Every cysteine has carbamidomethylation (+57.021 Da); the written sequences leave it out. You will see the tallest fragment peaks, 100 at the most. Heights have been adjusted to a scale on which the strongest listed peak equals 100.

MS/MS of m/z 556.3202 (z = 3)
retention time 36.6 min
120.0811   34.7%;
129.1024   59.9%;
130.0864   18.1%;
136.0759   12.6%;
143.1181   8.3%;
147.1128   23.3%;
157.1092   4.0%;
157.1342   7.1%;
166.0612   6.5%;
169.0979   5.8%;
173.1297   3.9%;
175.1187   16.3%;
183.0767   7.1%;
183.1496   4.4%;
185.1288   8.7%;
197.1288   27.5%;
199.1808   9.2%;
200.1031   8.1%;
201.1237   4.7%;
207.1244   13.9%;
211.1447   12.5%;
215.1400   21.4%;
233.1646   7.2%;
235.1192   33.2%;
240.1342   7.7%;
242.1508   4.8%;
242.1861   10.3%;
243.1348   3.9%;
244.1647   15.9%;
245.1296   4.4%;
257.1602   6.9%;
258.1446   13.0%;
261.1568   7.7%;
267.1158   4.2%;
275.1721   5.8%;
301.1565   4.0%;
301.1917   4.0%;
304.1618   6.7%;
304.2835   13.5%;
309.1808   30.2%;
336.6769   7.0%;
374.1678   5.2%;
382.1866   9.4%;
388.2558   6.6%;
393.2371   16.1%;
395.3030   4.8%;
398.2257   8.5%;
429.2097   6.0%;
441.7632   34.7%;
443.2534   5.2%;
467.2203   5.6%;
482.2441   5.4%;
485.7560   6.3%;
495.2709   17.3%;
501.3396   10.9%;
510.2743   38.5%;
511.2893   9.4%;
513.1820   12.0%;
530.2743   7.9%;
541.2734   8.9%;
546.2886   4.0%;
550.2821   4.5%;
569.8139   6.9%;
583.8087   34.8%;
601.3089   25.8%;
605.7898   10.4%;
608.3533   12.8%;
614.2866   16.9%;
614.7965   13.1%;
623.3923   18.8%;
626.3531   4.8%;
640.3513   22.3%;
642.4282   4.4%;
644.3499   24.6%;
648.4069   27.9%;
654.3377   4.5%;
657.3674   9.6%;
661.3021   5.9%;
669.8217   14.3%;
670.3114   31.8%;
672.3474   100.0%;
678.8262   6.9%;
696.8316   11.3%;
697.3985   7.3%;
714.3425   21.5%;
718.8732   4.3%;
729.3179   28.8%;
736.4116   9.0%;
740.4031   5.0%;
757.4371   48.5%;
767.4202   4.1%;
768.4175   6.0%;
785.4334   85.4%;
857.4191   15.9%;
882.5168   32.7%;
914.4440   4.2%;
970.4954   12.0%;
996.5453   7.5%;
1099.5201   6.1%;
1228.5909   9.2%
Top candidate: RPFEAAIPHFILQK
Estimated confidence: very high, 99%
PTMs: none; Chemical formula: C80H123N21O18; Monoisotopic mass: 1665.9355 Da; Precursor mass error: +2.0 ppm; Matched intensity: 51%; Backbone bonds with an ion: 10 of 13; From protein: Rhoptry protein ROP15 (TGGT1_211290, S7UKJ6); Protein positions: 223-236; Protein's organism: Toxoplasma gondii; Measured neutral mass: 1665.939 Da; Residues whose order the peaks leave open: R1-E4
Annotation:
147.1128  y1
275.1721  y2
388.2558  y3
501.3396  y4
648.4069  y5
393.2371  y6^2
882.5168  y7
441.7632  y7^2
530.2743  b4
601.3089  b5
301.1565  b5^2
672.3474  b6
336.6769  b6^2
785.4334  b7
510.2743  b9^2
583.8087  b10^2
640.3513  b11^2
129.1024  y1-H2O
130.0864  y1-NH3
257.1602  y2-H2O
258.1446  y2-NH3
654.3377  b6-H2O
767.4202  b7-H2O
644.3499  a6
757.4371  a7
382.1866  int(PHF)
495.2709  int(IPHF)
608.3533  int(PHFIL)
736.4116  int(PHFILQ)
120.0811  F immonium
Looks chimeric with: ELAQEELKDFYER/3 at m/z 557.28, with y1 175.1187, b2 243.1348, y2 304.1618, y5 729.3179, y6 857.4191, y7 970.4954, y9 1228.5909

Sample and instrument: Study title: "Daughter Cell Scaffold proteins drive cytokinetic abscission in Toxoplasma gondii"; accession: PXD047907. Species sampled: Toxoplasma gondii GT1. Tachyzoite lysates immunoprecipitated with anti-HA (Protein A beads); inputs urea/trypsin digested, IPs digested with iST kit (Trypsin/LysC); nanoLC C18 90 min gradient on Q Exactive HF, DDA top20 HCD. Experimental condition: material: tachyzoites. Digestion of the proteins employed trypsin.